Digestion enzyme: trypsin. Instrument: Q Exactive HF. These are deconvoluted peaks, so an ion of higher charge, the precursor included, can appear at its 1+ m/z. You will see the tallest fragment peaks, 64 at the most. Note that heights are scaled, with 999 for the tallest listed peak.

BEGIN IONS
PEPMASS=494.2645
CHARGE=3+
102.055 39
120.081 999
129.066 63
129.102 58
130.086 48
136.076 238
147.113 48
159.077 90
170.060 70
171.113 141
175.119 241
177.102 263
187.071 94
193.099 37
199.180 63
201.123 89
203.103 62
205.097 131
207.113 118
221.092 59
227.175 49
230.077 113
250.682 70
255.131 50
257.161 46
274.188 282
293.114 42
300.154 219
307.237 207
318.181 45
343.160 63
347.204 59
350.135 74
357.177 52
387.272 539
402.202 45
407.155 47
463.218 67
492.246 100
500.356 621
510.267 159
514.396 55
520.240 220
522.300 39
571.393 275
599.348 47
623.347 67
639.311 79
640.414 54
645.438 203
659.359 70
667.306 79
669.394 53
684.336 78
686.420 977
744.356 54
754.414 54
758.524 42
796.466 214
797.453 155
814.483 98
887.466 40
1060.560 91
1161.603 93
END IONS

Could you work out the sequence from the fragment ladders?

For the precursor at m/z 494.2645 in charge state 3+, the neutral mass is 1479.772 Da.

For the y series, read from the C-terminus and start from water plus a proton (19.018):
y1 175.119: +156.101 = R
y2 274.188: +99.069 = V
y3 387.272: +113.084 = L/I
y4 500.356: +113.084 = L/I
y5 571.393: +71.037 = A
y6 686.420: +115.027 = maybe D
y7 814.483: +128.063 = Q
Last y ion to MH+: 666.30 = an open gap

Reading the b ions from the N-terminus, with a proton (1.007) as the start:
b2 171.113: +170.106 = a gap that could be A + V, or G + L/I
b3 300.154: +129.041 = E
b4 463.218: +163.064 = Y
b5 520.240: +57.022 = G
b6 667.306: +147.066 = F

These steps get as far as <gap 170.106>EYGFQ<gap 115.027>ALLVR, leaving the gaps open. Any L could be I.

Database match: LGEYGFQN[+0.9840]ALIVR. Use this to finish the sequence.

LG weighs 170.106, for the gap of 170.106.
N[+0.9840] weighs 115.027, for the gap of 115.027.
Peptide mass: 1479.772 Da (calculated).

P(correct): 99%
Explained peaks: 120.08: Imm-F; 686.42: y6; 500.36: y4; 387.27: y3; 274.19: y2; 571.39: y5; 177.10: int GF-CO; 175.12: y1; 136.08: Imm-Y; 520.24: b5; 300.15: b3; 797.45: y7-NH3; 171.11: b2; 205.10: int GF; 492.25: a5; 814.48: y7; 187.07: int GE; 159.08: int GE-CO; 667.31: b6; 639.31: a6; 350.14: int GEY; 250.68: y4(2+); 463.22: b4; 199.18: int LI-CO; 221.09: int YG; 669.39: y6-NH3; 227.18: int LI; 407.16: int GEYG; 257.16: y2-NH3; 293.11: int EY; 102.06: Imm-E; 193.10: int YG-CO